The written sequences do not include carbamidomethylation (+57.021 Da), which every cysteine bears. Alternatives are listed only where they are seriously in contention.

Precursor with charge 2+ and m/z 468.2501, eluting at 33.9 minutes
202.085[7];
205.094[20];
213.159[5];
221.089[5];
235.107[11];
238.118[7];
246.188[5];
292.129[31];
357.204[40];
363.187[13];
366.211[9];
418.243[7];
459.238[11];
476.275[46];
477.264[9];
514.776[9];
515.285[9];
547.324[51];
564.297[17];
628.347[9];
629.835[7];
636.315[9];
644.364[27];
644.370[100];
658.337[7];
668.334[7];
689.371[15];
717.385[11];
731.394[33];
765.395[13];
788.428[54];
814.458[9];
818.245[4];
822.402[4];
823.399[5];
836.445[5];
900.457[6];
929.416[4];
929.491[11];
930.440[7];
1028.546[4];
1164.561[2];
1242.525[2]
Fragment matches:
  205.094 b2
  292.129 b3
  357.204 y7-H2O^2
  366.211 y7^2
  459.238 precursor-H2O^2
  476.275 y4
  547.324 y5
  644.370 y6
  731.394 y7
  788.428 y8
Peptide call: FGSPALTSR (0.99)
PTMs: none | Calculated monoisotopic mass: 934.4872 Da | Precursor error: -1.7 ppm | Matched intensity: 59% | Bond coverage: 5 of 8 | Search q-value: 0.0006 | Observed mass: 934.486 Da | Residues whose order the peaks leave open: L6-R9

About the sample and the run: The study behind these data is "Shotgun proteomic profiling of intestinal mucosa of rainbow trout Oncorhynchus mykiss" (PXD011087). The sample analysed here came from Oncorhynchus mykiss. Experimental condition: material: posterior intestinal mucosa; treatment: Yersinia ruckeri biotype 2 (A7959-11) bath exposure; time: 3 days post exposure; extract: FASP tryptic digest. The sample was digested using trypsin. The spectra were recorded on TripleTOF 5600.